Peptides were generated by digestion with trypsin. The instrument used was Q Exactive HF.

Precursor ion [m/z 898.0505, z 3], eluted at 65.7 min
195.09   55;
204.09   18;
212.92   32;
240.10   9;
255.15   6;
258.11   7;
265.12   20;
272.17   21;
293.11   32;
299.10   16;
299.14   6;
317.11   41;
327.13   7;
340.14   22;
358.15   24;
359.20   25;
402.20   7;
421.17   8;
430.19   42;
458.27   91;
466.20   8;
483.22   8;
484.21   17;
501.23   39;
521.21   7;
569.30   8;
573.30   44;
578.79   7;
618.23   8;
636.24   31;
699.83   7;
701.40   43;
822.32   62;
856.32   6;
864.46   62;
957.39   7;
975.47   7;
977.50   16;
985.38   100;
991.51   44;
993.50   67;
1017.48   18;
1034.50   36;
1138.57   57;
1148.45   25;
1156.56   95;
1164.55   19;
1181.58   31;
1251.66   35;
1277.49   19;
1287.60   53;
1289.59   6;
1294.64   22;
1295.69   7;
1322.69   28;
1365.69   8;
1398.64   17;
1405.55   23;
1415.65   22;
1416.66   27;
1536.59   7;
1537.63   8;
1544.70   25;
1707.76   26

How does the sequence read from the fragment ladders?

The precursor, m/z 898.0505 with charge state 3+, has neutral mass 2691.130 Da.

Series: y; read from: C-terminus; start: water plus a proton (19.018):
y2 272.17: +253.15 = a gap that could be P + R
y3 359.20: +87.03 = S
y4 458.27: +99.07 = V
y5 573.30: +115.03 = D
y6 701.40: +128.10 = K
y7 864.46: +163.06 = Y
y8 993.50: +129.04 = E
y9 1156.56: +163.06 = Y
y10 1287.60: +131.04 = M
y11 1415.65: +128.05 = Q
y12 1544.70: +129.05 = E
y13 1707.76: +163.06 = Y
Remaining mass between the last y ion and MH+: 984.38 = an unread stretch

The b-ion series, read from the N-terminus, with a start of 1.007 (one proton):
b2 195.09: +194.08 = a gap that could be G + H
b3 358.15: +163.06 = Y
b4 521.21: +163.06 = Y
b5 636.24: +115.03 = D
b6 822.32: +186.08 = W
b7 985.38: +163.06 = Y
b8 1148.45: +163.07 = Y
b9 1277.49: +129.04 = E
b10 1405.55: +128.06 = Q
b11 1536.59: +131.04 = M

Combined: {194.08}YYDWYYEQMYEYKDVS{253.15}. These steps give only the mass of each gap.

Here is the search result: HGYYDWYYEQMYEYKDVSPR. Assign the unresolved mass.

- HG: calculated 194.080, observed 194.08
- PR: calculated 253.154, observed 253.15
Its calculated mass is 2691.138 Da, and the precursor gives 2691.130.

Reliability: 0.99
Assigned peaks: 195.09 is b2; 240.10 is int. EQ-H2O; 255.15 is y2-NH3; 258.11 is int. EQ; 265.12 is int. YE-CO; 272.17 is y2; 293.11 is int. YE; 327.13 is int. YY; 340.14 is b3-H2O; 358.15 is b3; 359.20 is y3; 458.27 is y4; 521.21 is b4; 573.30 is y5; 578.79 is y9 2+; 618.23 is b5-H2O; 636.24 is b5; 699.83 is y11-NH3 2+; 701.40 is y6; 822.32 is b6; 864.46 is y7; 957.39 is a7; 985.38 is b7; 993.50 is y8; 1148.45 is b8; 1156.56 is y9; 1277.49 is b9; 1287.60 is y10; 1398.64 is y11-NH3; 1405.55 is b10; 1415.65 is y11; 1416.66 is y11 13C; 1536.59 is b11; 1544.70 is y12; 1707.76 is y13